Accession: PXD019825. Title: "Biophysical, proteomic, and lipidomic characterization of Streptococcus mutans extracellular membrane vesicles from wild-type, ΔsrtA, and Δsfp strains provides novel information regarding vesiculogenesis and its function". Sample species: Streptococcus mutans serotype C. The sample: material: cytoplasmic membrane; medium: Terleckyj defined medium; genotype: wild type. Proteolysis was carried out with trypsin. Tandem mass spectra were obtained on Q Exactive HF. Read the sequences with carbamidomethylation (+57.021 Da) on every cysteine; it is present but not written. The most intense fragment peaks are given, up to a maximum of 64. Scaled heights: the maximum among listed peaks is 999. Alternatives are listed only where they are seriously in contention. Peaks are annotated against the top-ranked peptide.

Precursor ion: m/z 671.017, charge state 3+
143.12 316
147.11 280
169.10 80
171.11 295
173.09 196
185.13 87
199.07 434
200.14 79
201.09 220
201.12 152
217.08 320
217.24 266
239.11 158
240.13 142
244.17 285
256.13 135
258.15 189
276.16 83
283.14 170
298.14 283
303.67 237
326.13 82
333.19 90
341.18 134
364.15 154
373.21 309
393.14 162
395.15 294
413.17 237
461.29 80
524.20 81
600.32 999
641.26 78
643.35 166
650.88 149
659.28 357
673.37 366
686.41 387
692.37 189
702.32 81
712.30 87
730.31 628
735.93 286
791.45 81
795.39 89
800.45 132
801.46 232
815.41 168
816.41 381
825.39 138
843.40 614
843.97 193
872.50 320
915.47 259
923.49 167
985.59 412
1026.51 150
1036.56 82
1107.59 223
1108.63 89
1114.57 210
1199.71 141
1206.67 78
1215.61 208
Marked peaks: 147.11 = y1 +K, 276.16 = y2 +E, 341.18 = y5^2 +YLE, 795.39 = y6 +N, 923.49 = y7 +K, 1036.56 = y8 +L, 1107.59 = y9 +A, 1206.67 = y10 +V, 171.11 = b2 +VA, 258.15 = y2-H2O, 600.32 = b11-NH3^2, 143.12 = a2, 393.14 = int. NYD
Match: VAENYDLVALKNYLEEK, high
Modifications: none | Calculated monoisotopic mass: 2010.0310 Da | Protein's organism: Streptococcus mutans | Neutral mass: 2010.029 Da
Another precursor seems to contribute: HTAAYDALIAEYFTAQVGEEKPEK/4 at m/z 671.08, with 239.11 = b2, 373.21 = y3, 659.28 = b6, 730.31 = b7, 816.41 = y7, 843.40 = b8, 915.47 = y8